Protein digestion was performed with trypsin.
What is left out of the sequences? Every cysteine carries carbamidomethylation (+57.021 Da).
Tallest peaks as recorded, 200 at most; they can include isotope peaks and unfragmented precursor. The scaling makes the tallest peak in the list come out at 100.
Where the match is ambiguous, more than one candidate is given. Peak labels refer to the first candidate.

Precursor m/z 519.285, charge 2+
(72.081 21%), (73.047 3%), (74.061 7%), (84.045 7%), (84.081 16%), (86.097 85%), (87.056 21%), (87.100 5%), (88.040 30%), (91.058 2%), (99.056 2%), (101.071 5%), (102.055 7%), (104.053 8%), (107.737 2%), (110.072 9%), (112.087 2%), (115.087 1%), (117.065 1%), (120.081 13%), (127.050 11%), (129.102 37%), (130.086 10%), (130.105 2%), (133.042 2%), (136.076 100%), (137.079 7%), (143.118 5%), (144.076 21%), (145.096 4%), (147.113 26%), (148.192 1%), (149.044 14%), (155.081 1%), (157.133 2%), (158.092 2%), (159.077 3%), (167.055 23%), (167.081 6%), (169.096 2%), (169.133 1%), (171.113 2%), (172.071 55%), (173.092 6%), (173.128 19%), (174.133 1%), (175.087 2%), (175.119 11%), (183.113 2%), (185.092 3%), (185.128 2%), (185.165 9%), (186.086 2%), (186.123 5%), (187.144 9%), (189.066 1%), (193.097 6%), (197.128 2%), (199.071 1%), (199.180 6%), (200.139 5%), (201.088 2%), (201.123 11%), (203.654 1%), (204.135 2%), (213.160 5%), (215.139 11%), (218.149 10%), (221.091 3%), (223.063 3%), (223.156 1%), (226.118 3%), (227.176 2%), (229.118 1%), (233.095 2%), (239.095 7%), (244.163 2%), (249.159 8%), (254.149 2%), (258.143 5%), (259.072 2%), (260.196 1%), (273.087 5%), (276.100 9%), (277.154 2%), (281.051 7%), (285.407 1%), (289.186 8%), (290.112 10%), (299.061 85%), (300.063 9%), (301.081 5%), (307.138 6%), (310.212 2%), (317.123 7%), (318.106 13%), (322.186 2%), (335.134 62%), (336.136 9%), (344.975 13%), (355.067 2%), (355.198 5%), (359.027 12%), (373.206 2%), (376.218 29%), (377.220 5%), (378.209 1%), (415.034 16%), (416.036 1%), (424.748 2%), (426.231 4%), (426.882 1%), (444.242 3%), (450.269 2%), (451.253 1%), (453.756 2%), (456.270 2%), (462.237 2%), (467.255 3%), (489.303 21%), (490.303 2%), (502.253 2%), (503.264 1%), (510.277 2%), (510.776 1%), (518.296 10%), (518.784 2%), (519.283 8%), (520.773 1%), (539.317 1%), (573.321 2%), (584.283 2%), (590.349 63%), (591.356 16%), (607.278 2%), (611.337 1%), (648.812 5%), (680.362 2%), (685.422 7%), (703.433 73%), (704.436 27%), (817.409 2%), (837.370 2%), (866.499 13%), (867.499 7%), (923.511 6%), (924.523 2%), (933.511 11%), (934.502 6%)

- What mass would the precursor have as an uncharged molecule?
  First m/z − 1.00728, then × 2: 1036.555 Da.

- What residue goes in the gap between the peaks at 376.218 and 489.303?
  The residue matching the gap of 113.085 is leucine or isoleucine (L/I), residue mass 113.084.

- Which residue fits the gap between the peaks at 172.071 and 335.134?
  gap=163.063; residue=tyrosine (Y); residue mass=163.063

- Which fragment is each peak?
  147.11 → y1
218.15 → y2
289.19 → y3
376.22 → y4
489.30 → y5
590.35 → y6
703.43 → y7
866.50 → y8
923.51 → y9
172.07 → b2
335.13 → b3
129.10 → y1-H2O
130.09 → y1-NH3
200.14 → y2-H2O
201.12 → y2-NH3
573.32 → y6-NH3
685.42 → y7-H2O
424.75 → y8-H2O++
317.12 → b3-H2O
318.11 → b3-NH3
87.06 → a1
144.08 → a2
307.14 → a3
510.28 → p-H2O++
519.28 → p++
159.08 → SA internal
187.14 → LT-CO internal
193.10 → GY-CO internal
197.13 → LT-H2O internal
215.14 → LT internal
221.09 → GY internal
249.16 → YL-CO internal
277.15 → YL internal
373.21 → TISA internal
74.06 → imm T
84.08 → imm K-NH3
86.10 → imm L/I
136.08 → imm Y
87.10 → imm L/I 13C
130.11 → y1-H2O 13C
137.08 → imm Y 13C
336.14 → b3 13C
377.22 → y4 13C
490.30 → y5 13C
510.78 → p-H2O++ 13C
591.36 → y6 13C
704.44 → y7 13C
867.50 → y8 13C

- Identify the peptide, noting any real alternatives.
  NGYLTISAAK
Reliability: 99%

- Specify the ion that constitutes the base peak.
  m/z 136.076 = imm Y; the immonium ion of tyrosine.

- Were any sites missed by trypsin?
  Zero missed sites.

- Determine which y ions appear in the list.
  y1, y2, y3, y4, y5, y6, y7, y8 and y9.